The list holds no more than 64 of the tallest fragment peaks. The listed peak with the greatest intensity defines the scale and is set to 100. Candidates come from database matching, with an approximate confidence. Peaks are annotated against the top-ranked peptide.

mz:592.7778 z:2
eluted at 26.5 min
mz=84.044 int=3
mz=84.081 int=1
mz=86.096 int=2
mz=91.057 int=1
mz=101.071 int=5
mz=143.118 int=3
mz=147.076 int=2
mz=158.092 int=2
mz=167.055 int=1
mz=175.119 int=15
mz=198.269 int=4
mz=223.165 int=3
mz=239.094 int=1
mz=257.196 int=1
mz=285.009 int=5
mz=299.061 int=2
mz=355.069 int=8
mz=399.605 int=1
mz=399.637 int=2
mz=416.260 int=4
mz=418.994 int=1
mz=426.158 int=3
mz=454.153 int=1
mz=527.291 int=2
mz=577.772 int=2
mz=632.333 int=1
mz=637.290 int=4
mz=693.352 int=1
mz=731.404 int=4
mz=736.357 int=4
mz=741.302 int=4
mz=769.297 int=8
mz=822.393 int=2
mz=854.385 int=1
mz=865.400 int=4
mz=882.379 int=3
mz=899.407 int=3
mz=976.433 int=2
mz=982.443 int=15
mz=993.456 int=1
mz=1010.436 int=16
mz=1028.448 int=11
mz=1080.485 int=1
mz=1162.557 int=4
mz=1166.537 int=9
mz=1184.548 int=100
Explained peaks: [(175.119, "y1"), (416.260, "y3"), (632.333, "y5"), (731.404, "y6"), (454.153, "b4"), (769.297, "b7"), (882.379, "b8"), (1010.436, "b9"), (158.092, "y1-NH3"), (527.291, "y4-H2O"), (865.400, "y7-NH3"), (993.456, "y8-NH3"), (1080.485, "y9-NH3"), (147.076, "a2"), (426.158, "a4"), (741.302, "a7"), (854.385, "a8"), (982.443, "a9"), (1184.548, "p"), (84.044, "imm E-H2O"), (86.096, "imm L/I"), (101.071, "imm Q")]
Suggested sequence: SSQEVSELQR, carrying a sodium ion in place of a proton (+21.982 Da) at an undetermined site
Estimated confidence: 90%

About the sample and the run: Organism: Schistosoma mansoni. Experimental condition: material: esophageal fragment of adult worm; time: adult, 45 days after mouse infection. Enzymatic digestion was performed using trypsin. For these measurements the instrument was Q Exactive HF.